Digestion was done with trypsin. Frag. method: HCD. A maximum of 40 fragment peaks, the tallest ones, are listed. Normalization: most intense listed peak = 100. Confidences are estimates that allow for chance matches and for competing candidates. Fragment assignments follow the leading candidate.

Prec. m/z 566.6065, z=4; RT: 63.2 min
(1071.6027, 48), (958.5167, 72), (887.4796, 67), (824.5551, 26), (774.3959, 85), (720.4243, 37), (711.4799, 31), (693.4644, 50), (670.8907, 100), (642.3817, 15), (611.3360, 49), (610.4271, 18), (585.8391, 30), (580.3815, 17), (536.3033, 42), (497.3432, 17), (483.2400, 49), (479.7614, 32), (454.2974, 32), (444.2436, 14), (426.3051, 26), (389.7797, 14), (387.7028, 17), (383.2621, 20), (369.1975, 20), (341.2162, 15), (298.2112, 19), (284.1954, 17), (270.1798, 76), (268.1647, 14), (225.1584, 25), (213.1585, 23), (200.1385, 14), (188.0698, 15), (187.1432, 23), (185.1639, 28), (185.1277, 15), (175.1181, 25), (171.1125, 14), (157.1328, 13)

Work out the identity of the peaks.
* 670.89 = y_11++
* 774.40 = y_5
* 270.18 = internal LVG
* 958.52 = y_7
* 887.48 = y_6
* 693.46 = b_7-H2O
* 611.34 = y_4
* 483.24 = y_3
* 1071.60 = y_8
* 536.30 = y_8++
* 720.42 = y_12++
* 479.76 = y_7++
* 711.48 = b_7
* 585.84 = y_9++
* 185.16 = internal LV-CO
* 824.56 = b_8
* 426.31 = b_4
* 175.12 = y_1
* 213.16 = internal LV
* 383.26 = internal LVGL
* 369.20 = y_2
* 298.21 = internal LLA
* 610.43 = b_6
* 284.20 = internal VLA
* 387.70 = y_5++
* 497.34 = b_5
* 642.38 = y_10++
* 185.13 = internal LA
* 171.11 = internal GL
* 444.24 = y_6++
* 200.14 = b_2
* 157.13 = internal LA-CO

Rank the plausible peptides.
AKLLALTLVGLVLALYKNH[+57.0215]R, probability 90%